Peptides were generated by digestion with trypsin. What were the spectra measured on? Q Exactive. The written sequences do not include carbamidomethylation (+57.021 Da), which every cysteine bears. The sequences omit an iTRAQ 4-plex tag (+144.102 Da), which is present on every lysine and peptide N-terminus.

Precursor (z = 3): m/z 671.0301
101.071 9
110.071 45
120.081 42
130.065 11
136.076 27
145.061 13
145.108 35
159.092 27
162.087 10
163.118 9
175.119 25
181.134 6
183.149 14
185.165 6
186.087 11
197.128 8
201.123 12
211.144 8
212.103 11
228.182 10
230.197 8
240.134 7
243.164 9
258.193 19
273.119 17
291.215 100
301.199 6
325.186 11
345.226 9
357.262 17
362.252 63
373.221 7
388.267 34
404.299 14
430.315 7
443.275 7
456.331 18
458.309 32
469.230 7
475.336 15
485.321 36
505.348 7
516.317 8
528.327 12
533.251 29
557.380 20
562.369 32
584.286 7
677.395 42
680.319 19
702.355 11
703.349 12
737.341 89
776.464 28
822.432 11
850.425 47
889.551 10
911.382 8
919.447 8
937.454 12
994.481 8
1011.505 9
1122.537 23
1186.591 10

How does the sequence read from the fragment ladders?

The uncharged mass of the precursor at m/z 671.0301 (3+) is 2010.068 Da.

The y series is read from the C-terminus and starts from water plus a proton (19.018):
y1 291.215: +272.197 = K(+144.10)
y2 362.252: +71.037 = A
y3 475.336: +113.084 = L/I
y4 562.369: +87.033 = S
y5 677.395: +115.026 = D
y6 776.464: +99.069 = V
y7 889.551: +113.087 = L/I
Subtracting the last y ion from MH+: 1121.52 = residues left unassigned

b series, read from the N-terminus, starting from a proton (1.007):
b1 258.193: +257.186 = L/I with the terminal +144.10
b3 533.251: +275.058 = possibly C(+57.02) + D (order not shown)
b4 680.319: +147.068 = F
b5 737.341: +57.022 = G
b6 850.425: +113.084 = L/I
b7 937.454: +87.029 = S
b8 994.481: +57.027 = G
b9 1122.537: +128.056 = Q

That gives L(275.058 Da)FGLSGQLVDSLAK; these steps do not settle the rest. Read L as L or I.

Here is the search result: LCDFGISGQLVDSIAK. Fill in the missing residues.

275.058: C(cam)D, 275.058 by calculation
Calculated mass 2010.070 Da; observed 2010.068 Da.

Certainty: 0.99
Peak annotations:
101.071 → immonium Q
120.081 → immonium F
145.061 → int(SG)
145.108 → intact tag
186.087 → int(GQ)
201.123 → int(IS)
230.197 → a1+
258.193 → b1+
273.119 → int(SGQ)
291.215 → y1+
345.226 → y2-NH3+
362.252 → y2+
458.309 → y3-NH3+
475.336 → y3+
533.251 → b3+
562.369 → y4+
677.395 → y5+
680.319 → b4+
737.341 → b5+
776.464 → y6+
822.432 → a6+
850.425 → b6+
889.551 → y7+
919.447 → b7-H2O+
937.454 → b7+
994.481 → b8+
1122.537 → b9+